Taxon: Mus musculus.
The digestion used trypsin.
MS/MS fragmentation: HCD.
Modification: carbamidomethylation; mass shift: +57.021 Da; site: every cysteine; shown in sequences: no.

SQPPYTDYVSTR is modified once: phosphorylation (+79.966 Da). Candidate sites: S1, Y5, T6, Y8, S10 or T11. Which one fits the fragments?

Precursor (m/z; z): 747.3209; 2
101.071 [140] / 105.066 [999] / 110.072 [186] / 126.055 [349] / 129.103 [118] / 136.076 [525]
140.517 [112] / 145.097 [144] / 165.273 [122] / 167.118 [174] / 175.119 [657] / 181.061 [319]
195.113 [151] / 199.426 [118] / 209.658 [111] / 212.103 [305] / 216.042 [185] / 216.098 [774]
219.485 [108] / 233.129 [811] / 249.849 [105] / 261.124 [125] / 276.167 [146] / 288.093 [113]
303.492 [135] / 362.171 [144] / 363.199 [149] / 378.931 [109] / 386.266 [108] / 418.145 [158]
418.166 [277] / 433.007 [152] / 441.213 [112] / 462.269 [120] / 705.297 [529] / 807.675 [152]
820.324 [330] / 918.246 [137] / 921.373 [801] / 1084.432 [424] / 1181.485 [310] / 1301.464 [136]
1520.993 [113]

The assignment to Y8 agrees with y5 at 705.297 and y6 at 820.324, while the assignment to T6 does not. Evidence: y3 at 363.199 and y4 at 462.269. Fits Y8. Does not fit S10. y5 at 705.297, y6 at 820.324 and y7 at 921.373 will fit Y8 but will not fit Y5. The site of modification is Y8; the peptide is SQPPYTDY(+79.97)VSTR.

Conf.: 0.99
Peak annotations: 101.071 imm. Q | 136.076 imm. Y | 167.118 int(PP-CO) | 175.119 y1 | 195.113 int(PP) | 216.042 imm. Y(ph) | 216.098 b2 | 233.129 int(PY-CO) | 261.124 int(PY) | 276.167 y2 | 362.171 int(PYT) | 363.199 y3 | 462.269 y4 | 705.297 y5 | 820.324 y6 | 921.373 y7 | 1084.432 y8 | 1181.485 y9